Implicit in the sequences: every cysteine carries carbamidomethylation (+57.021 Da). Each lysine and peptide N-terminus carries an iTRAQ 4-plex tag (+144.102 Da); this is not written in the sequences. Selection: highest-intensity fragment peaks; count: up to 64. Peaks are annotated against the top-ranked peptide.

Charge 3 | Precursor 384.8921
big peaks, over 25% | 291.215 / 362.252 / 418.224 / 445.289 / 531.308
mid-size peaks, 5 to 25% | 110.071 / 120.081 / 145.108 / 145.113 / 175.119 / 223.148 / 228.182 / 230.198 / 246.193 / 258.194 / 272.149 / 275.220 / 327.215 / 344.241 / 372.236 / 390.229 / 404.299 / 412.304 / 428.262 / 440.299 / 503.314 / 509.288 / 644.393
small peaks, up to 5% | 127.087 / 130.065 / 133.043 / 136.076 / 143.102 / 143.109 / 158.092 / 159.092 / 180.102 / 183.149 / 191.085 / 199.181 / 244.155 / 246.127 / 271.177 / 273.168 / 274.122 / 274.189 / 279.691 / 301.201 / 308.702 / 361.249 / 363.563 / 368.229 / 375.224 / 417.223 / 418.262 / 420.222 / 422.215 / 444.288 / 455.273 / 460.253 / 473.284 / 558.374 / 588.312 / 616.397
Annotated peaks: {"y1": 291.215, "y2": 362.252, "y3": 509.288, "y5++": 368.229, "b1": 258.194, "b2": 418.224, "b3": 531.308, "b4": 644.393, "y1-NH3": 274.189, "y2-H2O": 344.241, "y3-CH4SO": 445.289, "y4-CH4SO": 558.374, "a1": 230.198, "a2": 390.229, "a3": 503.314, "a4": 616.397, "precursor-CH4SO+++": 363.563, "int. CL-CO": 246.127, "int. CL": 274.122, "Imm-C(cam)": 133.043, "whole tag": 145.108}
Peptide: LCLIM(ox)AK
Estimated probability: 90%
Modified residues: oxidation on M5 | Chemical formula: C45[13C]6H93N11[15N]2O12S2 | Matched intensity: 68% | Backbone bonds with an ion: 6 of 6 | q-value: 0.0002 | Precursor neutral mass: 1151.654 Da

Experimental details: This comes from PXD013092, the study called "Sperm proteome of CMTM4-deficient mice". The sample analysed here came from Mus musculus. Experimental condition: material: sperm; itraq mix: Cmtm4 knockout and wild type. The digest was prepared with trypsin. Acquisition was done on Q Exactive.